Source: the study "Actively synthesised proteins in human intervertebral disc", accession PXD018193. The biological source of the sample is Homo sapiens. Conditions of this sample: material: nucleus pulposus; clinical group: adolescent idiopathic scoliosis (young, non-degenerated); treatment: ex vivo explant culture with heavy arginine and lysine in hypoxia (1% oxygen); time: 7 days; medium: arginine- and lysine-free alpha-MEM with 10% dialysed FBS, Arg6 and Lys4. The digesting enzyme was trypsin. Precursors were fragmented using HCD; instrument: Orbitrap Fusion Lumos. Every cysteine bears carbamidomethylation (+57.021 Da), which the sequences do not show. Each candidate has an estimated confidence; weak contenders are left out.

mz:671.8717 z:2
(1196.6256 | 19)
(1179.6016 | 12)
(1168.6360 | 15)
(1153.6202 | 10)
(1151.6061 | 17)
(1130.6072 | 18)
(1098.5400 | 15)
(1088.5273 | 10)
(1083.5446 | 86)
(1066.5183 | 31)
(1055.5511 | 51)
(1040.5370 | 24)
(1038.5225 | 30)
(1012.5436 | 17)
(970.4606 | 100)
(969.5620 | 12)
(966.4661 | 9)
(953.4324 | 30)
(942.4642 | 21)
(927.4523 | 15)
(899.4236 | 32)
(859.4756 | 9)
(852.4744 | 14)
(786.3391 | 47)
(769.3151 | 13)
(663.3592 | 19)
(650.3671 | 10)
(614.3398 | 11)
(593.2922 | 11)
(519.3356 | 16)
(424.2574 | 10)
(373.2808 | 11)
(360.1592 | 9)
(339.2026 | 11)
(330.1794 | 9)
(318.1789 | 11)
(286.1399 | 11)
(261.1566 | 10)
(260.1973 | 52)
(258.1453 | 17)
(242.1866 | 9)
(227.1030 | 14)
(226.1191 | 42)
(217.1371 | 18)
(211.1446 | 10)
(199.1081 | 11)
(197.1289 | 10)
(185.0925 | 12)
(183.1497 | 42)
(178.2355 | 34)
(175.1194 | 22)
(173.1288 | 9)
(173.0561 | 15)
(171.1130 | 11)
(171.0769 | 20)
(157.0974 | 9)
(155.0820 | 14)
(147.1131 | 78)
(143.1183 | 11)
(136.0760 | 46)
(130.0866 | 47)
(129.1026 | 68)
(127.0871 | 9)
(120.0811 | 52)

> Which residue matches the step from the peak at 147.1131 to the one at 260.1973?
Gap 113.0842: leucine or isoleucine (L/I), residue mass 113.0841.

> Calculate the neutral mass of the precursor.
1341.729 Da = 2 × (m/z − 1.00728).

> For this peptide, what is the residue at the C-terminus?
Lysine [K].

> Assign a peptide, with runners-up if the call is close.
(+43.01)-ENLDRDIALLK
Chance of being right: 0.85
Also possible: none

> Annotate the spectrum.
129.10 y1-H2O, 130.09 y1-NH3, 147.11 y1, 173.06 b1, 242.19 y2-H2O, 260.20 y2, 373.28 y3, 663.36 precursor-NH3 2+, 769.32 b6-NH3, 786.34 b6, 899.42 b7, 942.46 a8, 953.43 b8-NH3, 970.46 b8, 1055.55 a9, 1066.52 b9-NH3, 1083.54 b9, 1168.64 a10, 1179.60 b10-NH3, 1196.63 b10

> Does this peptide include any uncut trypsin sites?
Missed after R5; count 1.

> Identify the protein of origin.
Prothrombin (F2, P00735, Bos taurus), residues 460 to 470.

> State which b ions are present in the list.
b1, b6, b7, b8, b9 and b10.

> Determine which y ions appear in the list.
y1, y2 and y3.